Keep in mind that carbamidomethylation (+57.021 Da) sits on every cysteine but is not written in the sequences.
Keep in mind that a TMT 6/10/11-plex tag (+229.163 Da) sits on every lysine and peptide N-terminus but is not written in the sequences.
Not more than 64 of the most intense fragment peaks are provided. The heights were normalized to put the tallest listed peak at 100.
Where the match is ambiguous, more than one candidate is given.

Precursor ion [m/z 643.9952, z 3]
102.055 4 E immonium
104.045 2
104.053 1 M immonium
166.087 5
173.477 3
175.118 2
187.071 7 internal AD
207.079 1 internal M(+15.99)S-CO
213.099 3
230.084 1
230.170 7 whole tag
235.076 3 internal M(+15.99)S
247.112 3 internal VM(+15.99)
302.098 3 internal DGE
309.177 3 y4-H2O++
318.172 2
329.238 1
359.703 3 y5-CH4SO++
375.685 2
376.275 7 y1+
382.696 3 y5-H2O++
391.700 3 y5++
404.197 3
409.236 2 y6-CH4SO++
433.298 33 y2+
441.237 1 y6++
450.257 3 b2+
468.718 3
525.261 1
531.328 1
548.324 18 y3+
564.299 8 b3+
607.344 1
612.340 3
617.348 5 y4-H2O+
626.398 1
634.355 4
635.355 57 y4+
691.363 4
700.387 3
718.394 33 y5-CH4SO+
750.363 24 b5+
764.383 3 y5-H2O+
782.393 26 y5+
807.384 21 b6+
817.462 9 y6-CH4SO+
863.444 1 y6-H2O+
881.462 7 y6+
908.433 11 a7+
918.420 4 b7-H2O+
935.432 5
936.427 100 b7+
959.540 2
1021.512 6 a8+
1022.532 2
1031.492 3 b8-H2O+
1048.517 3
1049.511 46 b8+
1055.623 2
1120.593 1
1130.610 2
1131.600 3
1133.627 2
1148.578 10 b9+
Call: GYNADGELVM(+15.99)SDGK - confident, 99%
Elemental formula: C76[13C]8H134N18[15N]2O29S
Calculated monoisotopic mass: 1928.9555 Da
Precursor error: +4.3 ppm
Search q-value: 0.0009
Observed mass: 1928.964 Da
Order taken from the database: G1-Y2, A4-D5

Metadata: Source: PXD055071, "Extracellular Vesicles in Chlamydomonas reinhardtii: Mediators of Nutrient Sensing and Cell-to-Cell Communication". Origin (species): Chlamydomonas reinhardtii. The sample: material: extracellular vesicles from culture medium. Proteins were digested with trypsin. Acquisition: HCD on Orbitrap Fusion.